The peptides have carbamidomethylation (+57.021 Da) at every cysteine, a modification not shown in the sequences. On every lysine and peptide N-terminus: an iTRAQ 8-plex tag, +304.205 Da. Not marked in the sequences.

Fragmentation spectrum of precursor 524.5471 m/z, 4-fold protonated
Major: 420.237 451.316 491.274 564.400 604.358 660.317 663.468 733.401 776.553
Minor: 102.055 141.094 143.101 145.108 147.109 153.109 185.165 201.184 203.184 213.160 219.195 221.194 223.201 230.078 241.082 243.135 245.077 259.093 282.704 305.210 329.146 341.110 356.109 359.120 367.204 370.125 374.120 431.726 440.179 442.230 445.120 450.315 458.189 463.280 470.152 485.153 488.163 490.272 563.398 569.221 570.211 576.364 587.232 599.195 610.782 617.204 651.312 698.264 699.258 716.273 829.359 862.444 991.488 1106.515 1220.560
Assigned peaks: 491.274: b2; 451.316: y1; 564.400: y2; 604.358: b3; 420.237: b1; 663.468: y3; 733.401: b4; 776.553: y4; 102.055: imm(E); 862.444: b5; 282.704: y2++; 230.078: int. DN; 185.165: int. VL-CO; 259.093: int. EE; 1220.560: b8; 241.082: int. EE-H2O; 463.280: a2; 576.364: a3; 1106.515: b7; 359.120: int. EDN; 341.110: int. EDN-H2O; 329.146: int. DNV; 213.160: int. VL; 991.488: b6; 305.210: cleaved tag; 458.189: int. EDNV; 356.109: int. EED-H2O; 488.163: int. EEDN; 245.077: int. ED; 243.135: int. LE; 374.120: int. EED; 442.230: int. DNVL
Possible identities:
  DALEEEDNVLVLK 99%
Modified residues: only the fixed ones; Chemical formula: C78[13C]14H155N21[15N]2O31; Calculated monoisotopic mass: 2094.1670 Da; Precursor error: -3.7 ppm; Source protein: Protein disulfide-isomerase (P4hb, P04785); Protein positions: 20-32; Observed mass: 2094.159 Da

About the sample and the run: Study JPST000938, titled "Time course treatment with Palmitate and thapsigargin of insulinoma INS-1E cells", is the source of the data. Species of origin: Rattus rattus. Proteins were digested with trypsin. MS2 spectra: HCD, acquired on LTQ Orbitrap Velos.